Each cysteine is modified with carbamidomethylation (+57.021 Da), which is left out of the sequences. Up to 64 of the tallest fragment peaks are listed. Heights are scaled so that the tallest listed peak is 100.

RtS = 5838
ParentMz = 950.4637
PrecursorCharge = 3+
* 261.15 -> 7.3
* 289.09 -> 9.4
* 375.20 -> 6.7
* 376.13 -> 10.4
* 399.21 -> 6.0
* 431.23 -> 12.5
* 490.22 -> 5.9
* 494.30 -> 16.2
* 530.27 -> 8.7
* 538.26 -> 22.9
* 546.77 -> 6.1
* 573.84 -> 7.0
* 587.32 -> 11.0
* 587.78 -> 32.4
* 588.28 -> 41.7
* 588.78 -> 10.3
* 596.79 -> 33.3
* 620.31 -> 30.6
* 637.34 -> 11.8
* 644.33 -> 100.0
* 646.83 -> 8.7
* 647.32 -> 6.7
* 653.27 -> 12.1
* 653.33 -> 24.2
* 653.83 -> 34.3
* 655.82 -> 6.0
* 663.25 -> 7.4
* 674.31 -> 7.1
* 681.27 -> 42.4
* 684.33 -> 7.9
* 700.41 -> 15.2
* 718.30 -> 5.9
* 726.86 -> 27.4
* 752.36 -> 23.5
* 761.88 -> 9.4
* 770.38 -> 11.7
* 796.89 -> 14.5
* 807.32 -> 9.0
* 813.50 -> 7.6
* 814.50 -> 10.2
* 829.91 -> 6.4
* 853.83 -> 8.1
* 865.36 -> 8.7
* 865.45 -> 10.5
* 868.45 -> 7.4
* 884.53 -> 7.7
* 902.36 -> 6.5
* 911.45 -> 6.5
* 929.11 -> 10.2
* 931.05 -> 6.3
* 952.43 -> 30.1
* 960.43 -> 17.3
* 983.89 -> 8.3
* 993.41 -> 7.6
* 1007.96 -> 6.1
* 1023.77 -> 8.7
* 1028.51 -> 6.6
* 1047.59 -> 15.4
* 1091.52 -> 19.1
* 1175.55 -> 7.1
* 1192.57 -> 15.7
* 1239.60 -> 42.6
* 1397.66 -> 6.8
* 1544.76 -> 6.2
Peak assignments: 261.15: y2; 289.09: b2; 375.20: y3; 376.13: b3; 538.26: y4; 620.31: y10^2; 637.34: y5; 646.83: y11-18^2; 647.32: y11-17^2; 653.27: a6; 655.82: y11^2; 663.25: b6-18; 681.27: b6; 752.36: y6; 865.36: b8; 865.45: y7; 960.43: b9-18; 1028.51: y8; 1091.52: b10; 1175.55: b11-17; 1192.57: b11; 1239.60: y10; 1397.66: y12; 1544.76: y13
Peptide call: CQSTGFPSLITIFSAPNYLDVYNNK [very strong]
Theoretical neutral mass: 2848.3742 Da; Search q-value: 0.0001; Observed mass: 2848.369 Da; Order taken from the database: C1-Q2, T4-F6, P7-S8, P16-N17, N24-K25

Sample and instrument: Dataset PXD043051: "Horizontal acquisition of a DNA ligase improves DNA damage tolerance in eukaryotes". The origin of the sample is Adineta vaga. Sample details: material: whole animal soluble protein extract. Peptides were generated by digestion with trypsin. Which instrument? timsTOF Pro.